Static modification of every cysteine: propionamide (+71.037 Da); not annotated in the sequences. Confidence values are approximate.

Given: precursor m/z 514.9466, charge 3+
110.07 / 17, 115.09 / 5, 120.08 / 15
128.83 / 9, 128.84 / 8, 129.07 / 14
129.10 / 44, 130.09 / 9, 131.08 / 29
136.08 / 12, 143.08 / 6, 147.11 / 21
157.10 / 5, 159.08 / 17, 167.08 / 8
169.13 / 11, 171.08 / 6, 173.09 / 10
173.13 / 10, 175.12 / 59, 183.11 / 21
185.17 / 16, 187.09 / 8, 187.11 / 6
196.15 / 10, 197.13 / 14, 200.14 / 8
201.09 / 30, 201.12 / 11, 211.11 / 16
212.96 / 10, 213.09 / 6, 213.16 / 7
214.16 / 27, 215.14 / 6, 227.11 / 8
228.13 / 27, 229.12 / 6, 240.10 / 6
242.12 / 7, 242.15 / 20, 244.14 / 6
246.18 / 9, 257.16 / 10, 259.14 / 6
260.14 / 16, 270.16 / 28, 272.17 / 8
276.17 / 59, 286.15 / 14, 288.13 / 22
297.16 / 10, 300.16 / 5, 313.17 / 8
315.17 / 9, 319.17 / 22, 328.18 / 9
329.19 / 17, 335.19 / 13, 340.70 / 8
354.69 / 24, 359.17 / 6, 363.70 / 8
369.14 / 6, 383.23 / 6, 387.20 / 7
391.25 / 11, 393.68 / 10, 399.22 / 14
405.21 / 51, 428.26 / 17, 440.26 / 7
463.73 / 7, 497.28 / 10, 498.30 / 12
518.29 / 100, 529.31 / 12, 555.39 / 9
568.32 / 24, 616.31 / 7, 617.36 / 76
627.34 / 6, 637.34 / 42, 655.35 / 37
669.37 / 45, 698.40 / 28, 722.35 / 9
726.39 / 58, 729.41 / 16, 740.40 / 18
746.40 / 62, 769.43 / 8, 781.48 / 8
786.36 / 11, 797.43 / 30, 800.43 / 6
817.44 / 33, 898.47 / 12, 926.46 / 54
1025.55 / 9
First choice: SRPVGASAAEVIETR [almost certain]
Calculated mass: 1541.8162 Da | Precursor mass error: +1.2 ppm | Explained intensity: 64% | Cleavages seen: 11 of 14 | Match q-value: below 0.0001 | Species: Bos taurus | Measured neutral mass: 1541.818 Da
Assigned peaks: {"AA-CO internal": 115.09, "GA internal": 129.07, "VG-CO internal": 129.10, "AS-CO internal": 131.08, "AA internal": 143.08, "VG internal": 157.10, "AS internal": 159.08, "PV-CO internal": 169.13, "AE-CO internal": 173.09, "y1+": 175.12, "VI-CO internal": 185.17, "PV internal": 197.13, "AE internal": 201.09, "EV-CO internal": 201.12, "EV-H2O internal": 211.11, "VI internal": 213.16, "b2-NH3+": 227.11, "VGA internal": 228.13, "EV internal": 229.12, "b2+": 244.14, "y2-NH3+": 259.14, "y2+": 276.17, "AEV internal": 300.16, "VGAS internal": 315.17, "b7-H2O++": 319.17, "b7++": 328.18, "b8-H2O++": 354.69, "b8++": 363.70, "y3-H2O+": 387.20, "b9++": 399.22, "y3+": 405.21, "b4+": 440.26, "b10++": 463.73, "y4+": 518.29, "b6+": 568.32, "y5+": 617.36, "b7-H2O+": 637.34, "b7+": 655.35, "a8+": 698.40, "b8+": 726.39, "y6+": 746.40, "a9+": 769.43, "b9+": 797.43, "y7+": 817.44, "a10+": 898.47, "b10+": 926.46, "b11+": 1025.55}

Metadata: Sample organism: Bos taurus. Recorded for this sample: strain: German Holstein; material: kidney cortex and medulla; medium: total mixed ration, 15% crude protein. Protease for the digest: trypsin. Acquisition instrument: Q Exactive HF.